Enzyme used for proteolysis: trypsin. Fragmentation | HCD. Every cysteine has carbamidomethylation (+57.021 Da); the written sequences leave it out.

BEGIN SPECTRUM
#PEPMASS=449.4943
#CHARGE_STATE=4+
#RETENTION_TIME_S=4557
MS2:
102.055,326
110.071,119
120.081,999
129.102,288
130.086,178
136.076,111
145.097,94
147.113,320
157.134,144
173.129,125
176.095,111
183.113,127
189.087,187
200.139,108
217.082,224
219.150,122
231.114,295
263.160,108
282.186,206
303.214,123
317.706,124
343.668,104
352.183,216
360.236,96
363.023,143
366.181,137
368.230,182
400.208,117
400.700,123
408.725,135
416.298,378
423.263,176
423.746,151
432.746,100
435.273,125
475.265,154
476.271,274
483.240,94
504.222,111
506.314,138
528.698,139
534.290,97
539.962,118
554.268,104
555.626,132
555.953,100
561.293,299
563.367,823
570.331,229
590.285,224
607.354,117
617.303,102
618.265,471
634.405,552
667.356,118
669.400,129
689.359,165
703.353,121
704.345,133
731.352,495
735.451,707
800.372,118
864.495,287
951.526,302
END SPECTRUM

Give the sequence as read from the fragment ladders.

Precursor neutral mass is 1793.948 Da (m/z 449.4943, charge state 4+).

y-ion ladder, read starting at the C-terminus, from H2O plus a proton (19.018):
y1 147.113: +128.095 = K
y2 303.214: +156.101 = R
y3 416.298: +113.084 = L/I
y4 563.367: +147.069 = F
y5 634.405: +71.038 = A
y6 735.451: +101.046 = T
y7 864.495: +129.044 = E
y8 951.526: +87.031 = S
The gap from the last y ion to the whole peptide (MH+) is 843.43, which corresponds to a stretch that the mass alone does not identify

b series (read from the N-terminus; start 1.007, a proton):
b? 617.303: +616.296 = a stretch that the mass alone does not identify
b? 731.352: +114.049 = N

Given the precursor mass, the b ion at 731.352 and the y ion at 951.526 break bonds that are 113.08 apart: L/I

What the steps support is {616.296}NLSETAFLRK; they leave the rest open. L is written for L/I.

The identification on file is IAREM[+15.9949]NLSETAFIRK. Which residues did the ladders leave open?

IAREM[+15.9949] weighs 616.300, for the gap of 616.296.
Total: 1793.946 Da calculated, 1793.948 Da from the precursor.

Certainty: 99%
Fragment ions:
* 147.11 = y1
* 303.21 = y2
* 416.30 = y3
* 563.37 = y4
* 282.19 = y4 2+
* 634.41 = y5
* 317.71 = y5 2+
* 735.45 = y6
* 368.23 = y6 2+
* 864.50 = y7
* 432.75 = y7 2+
* 951.53 = y8
* 476.27 = y8 2+
* 561.29 = y14 3+
* 617.30 = b5
* 731.35 = b6
* 366.18 = b6 2+
* 129.10 = y1-H2O
* 130.09 = y1-NH3
* 200.14 = y3-NH3 2+
* 423.75 = y7-H2O 2+
* 667.36 = b6-CH4SO
* 157.13 = a2
* 703.35 = a6
* 189.09 = SE-CO internal
* 217.08 = SE internal
* 504.22 = AREM[+15.9949] internal
* 102.06 = immonium E
* 120.08 = immonium F